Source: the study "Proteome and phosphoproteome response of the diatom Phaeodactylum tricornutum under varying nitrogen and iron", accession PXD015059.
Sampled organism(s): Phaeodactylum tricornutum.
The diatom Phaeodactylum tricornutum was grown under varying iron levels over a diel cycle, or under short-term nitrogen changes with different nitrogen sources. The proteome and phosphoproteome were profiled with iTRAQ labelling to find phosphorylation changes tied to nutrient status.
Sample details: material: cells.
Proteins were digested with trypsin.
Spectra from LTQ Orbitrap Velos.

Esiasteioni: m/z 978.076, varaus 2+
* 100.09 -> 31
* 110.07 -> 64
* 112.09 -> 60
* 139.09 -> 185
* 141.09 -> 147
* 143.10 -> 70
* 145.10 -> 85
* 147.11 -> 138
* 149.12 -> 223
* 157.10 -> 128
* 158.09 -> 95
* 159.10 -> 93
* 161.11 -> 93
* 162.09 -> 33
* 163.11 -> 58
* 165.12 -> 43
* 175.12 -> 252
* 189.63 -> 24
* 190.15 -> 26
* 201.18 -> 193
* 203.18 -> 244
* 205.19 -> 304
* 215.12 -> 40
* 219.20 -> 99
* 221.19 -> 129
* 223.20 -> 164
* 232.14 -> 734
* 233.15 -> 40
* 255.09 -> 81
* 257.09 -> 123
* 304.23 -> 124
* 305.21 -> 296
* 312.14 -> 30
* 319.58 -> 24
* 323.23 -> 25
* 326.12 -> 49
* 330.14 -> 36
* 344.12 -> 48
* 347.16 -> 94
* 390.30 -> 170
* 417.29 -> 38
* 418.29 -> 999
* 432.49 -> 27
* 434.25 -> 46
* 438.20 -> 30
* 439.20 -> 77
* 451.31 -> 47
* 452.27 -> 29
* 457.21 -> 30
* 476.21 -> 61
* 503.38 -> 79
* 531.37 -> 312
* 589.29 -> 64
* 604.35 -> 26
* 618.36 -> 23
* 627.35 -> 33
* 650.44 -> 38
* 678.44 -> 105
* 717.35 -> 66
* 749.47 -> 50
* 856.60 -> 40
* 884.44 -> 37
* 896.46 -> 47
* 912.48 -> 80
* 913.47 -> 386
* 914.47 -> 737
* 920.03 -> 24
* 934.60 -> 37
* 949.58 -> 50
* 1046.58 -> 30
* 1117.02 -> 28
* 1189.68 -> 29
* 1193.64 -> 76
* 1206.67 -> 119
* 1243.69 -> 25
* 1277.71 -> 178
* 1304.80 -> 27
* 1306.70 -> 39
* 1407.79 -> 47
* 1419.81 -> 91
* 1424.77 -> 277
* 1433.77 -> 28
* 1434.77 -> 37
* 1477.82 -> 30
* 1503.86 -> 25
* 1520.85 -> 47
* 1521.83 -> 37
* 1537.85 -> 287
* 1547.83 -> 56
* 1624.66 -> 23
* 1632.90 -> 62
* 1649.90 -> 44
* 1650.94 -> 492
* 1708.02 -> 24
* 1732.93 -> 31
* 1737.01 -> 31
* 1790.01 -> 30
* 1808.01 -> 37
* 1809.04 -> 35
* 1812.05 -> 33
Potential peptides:
1) [+304.2054]-LIFAGK[+304.2054]QLEDGR - near certain
Formula: C74[13C]14H147N23[15N]2O24
Theoretical neutral mass: 1954.1461 Da
Intensity explained: 38%
Cleavages seen: 10 of 11
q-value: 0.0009
Observed mass: 1954.137 Da
Order not fixed by the main ion series: G5-K6
Peak assignments:
175.12: y1
232.14: y2
347.16: y3
476.21: y4
589.29: y5
717.35: y6
1206.67: y8
1277.71: y9
1424.77: y10
1537.85: y11
418.29: b1
531.37: b2
678.44: b3
158.09: y1-NH3
215.12: y2-NH3
330.14: y3-NH3
1520.85: y11-NH3
390.30: a1
503.38: a2
650.44: a3
112.09: R-NH3 immonium